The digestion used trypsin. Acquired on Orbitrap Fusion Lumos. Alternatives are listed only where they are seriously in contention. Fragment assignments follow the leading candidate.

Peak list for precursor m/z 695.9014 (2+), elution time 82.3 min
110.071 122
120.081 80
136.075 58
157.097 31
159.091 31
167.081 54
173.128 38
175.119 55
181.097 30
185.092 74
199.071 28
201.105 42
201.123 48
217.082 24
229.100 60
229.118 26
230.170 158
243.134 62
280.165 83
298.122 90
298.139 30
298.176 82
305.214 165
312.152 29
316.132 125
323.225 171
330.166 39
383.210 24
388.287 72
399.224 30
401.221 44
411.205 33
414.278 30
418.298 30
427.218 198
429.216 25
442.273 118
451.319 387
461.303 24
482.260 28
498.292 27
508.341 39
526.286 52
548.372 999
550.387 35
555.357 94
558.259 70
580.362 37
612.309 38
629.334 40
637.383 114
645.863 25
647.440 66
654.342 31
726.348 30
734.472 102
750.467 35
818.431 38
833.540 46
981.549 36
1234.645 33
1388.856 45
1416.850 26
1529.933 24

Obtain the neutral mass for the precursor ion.
1389.788 Da; that is (m/z − 1.00728) times 2.

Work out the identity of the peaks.
* 157.097 = internal-PS-CO
* 167.081 = internal-PS-H2O
* 173.128 = internal-SL-CO
* 185.092 = internal-PS
* 201.105 = a2
* 201.123 = internal-SL
* 229.100 = b2
* 229.118 = internal-EV
* 243.134 = internal-LE
* 280.165 = internal-PSL-H2O
* 298.122 = b3-H2O
* 298.176 = internal-PSL
* 305.214 = intact tag
* 312.152 = internal-SLE-H2O
* 316.132 = b3
* 330.166 = internal-SLE
* 401.221 = a4
* 411.205 = b4-H2O
* 427.218 = internal-PSLE
* 429.216 = b4
* 451.319 = y1
* 526.286 = internal-PSLEV
* 548.372 = y2
* 558.259 = b5
* 647.440 = y3
* 726.348 = b7-H2O
* 734.472 = y4
* 833.540 = y5

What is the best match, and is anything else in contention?
MPSLEVSVPK(tmtpro) - 0.99

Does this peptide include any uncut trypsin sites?
Missed cleavages: none.

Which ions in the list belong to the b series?
b2, b3, b4 and b5.